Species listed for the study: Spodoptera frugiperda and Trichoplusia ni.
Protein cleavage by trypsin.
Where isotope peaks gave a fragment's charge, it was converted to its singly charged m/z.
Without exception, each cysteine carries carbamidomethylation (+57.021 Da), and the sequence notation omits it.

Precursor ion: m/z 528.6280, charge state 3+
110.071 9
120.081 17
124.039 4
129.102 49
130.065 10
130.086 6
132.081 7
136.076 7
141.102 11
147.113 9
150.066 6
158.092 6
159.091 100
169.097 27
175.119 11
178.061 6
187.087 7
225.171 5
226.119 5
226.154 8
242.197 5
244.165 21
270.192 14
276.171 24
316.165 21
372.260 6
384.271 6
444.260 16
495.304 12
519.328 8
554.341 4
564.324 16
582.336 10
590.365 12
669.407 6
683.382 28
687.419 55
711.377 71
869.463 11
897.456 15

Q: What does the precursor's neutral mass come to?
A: With 1.00728 as the proton mass, (m/z − 1.00728) × 3 = 1582.862 Da.

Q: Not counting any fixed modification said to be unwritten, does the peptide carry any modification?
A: Negative.

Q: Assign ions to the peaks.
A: 147.113 is y_1, 244.165 is y_2, 372.260 is y_3, 519.328 is y_4, 590.365 is y_5, 687.419 is y_6, 270.192 is b_2, 495.304 is b_4, 582.336 is b_5, 711.377 is b_6, 897.456 is b_7, 129.102 is y_1-H2O, 130.086 is y_1-NH3, 226.154 is y_2-H2O, 175.119 is b_3-H2O^2, 564.324 is b_5-H2O, 242.197 is a_2, 554.341 is a_5, 683.382 is a_6, 869.463 is a_7, 141.102 is int(PA-CO), 169.097 is int(PA), 226.119 is int(PQ), 276.171 is int(FK), 316.165 is int(PAF), 444.260 is int(PAFK), 120.081 is F immonium, 159.091 is W immonium

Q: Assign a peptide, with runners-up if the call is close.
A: RIPQSEWPAFKPK (confidence 99%)

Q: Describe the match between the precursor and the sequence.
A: The computed m/z is 528.6279; the error is therefore +0.1 ppm.